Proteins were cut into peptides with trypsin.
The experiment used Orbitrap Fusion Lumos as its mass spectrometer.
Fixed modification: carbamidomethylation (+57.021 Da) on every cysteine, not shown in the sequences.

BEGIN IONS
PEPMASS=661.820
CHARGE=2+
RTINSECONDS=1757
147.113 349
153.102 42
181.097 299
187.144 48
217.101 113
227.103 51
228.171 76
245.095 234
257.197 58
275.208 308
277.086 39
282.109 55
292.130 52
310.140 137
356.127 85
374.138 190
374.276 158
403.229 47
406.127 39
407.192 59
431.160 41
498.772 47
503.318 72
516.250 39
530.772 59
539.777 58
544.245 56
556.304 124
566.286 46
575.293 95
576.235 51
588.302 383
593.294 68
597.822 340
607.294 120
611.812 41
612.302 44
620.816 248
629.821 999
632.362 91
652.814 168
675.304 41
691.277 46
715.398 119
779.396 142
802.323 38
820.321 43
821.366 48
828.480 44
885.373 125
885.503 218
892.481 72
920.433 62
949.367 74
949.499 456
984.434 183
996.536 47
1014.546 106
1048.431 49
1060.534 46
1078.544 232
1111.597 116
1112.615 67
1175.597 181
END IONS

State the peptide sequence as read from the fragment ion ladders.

With a charge of 2+, the precursor at m/z 661.820 amounts to 1321.625 Da as a neutral molecule.

y fragments, read from the C-terminus, starting with one water and one proton (19.018):
y1 147.113: +128.095 = K
y2 275.208: +128.095 = K
y3 374.276: +99.068 = V
y4 503.318: +129.042 = E
y5 632.362: +129.044 = E
y6 779.396: +147.034 = M(+15.99)
y7 892.481: +113.085 = L/I
y8 949.499: +57.018 = G
y9 1078.544: +129.045 = E
y10 1175.597: +97.053 = P
Taking the last y ion from MH+ leaves 147.04 = M(+15.99)

Here is the b series, read from the N-terminus and starting from a proton (1.007):
b2 245.095: +244.088 = a gap that may be D + E, or M(+15.99) + P (this step gives no order)
b3 374.138: +129.043 = E
b4 431.160: +57.022 = G
b5 544.245: +113.085 = L/I
b6 691.277: +147.032 = M(+15.99)
b7 820.321: +129.044 = E
b8 949.367: +129.046 = E
b9 1048.431: +99.064 = V
Going from the last b ion to the whole peptide (MH+ minus water): 256.19 = possibly K + K

The match is M[+15.9949]PEGLM[+15.9949]EEVKK (calculated mass 1321.626 Da). Telling L from I takes more than these masses.

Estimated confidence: 0.99
Annotated peaks: {"y1": 147.113, "b2-CH4SO": 181.097, "a2": 217.101, "int. PE": 227.103, "int. VK": 228.171, "b2": 245.095, "y2-H2O": 257.197, "y2": 275.208, "int. M[+15.9949]E": 277.086, "b3-CH4SO": 310.140, "b3-H2O": 356.127, "b3": 374.138, "y3": 374.276, "int. M[+15.9949]EE": 406.127, "b4": 431.160, "y4": 503.318, "a5": 516.250, "y9-H2O^2+": 530.772, "y9^2+": 539.777, "b5": 544.245, "y10-CH4SO^2+": 556.304, "y10^2+": 588.302, "p-CH4SO^2+": 629.821, "y5": 632.362, "p-H2O^2+": 652.814, "b6": 691.277, "y6-CH4SO": 715.398, "y6": 779.396, "b7": 820.321, "y7-CH4SO": 828.480, "y8-CH4SO": 885.503, "y7": 892.481, "b8": 949.367, "y8": 949.499, "b9-CH4SO": 984.434, "y9-CH4SO": 1014.546, "b9": 1048.431, "y9-H2O": 1060.534, "y9": 1078.544, "y10-CH4SO": 1111.597, "y10": 1175.597}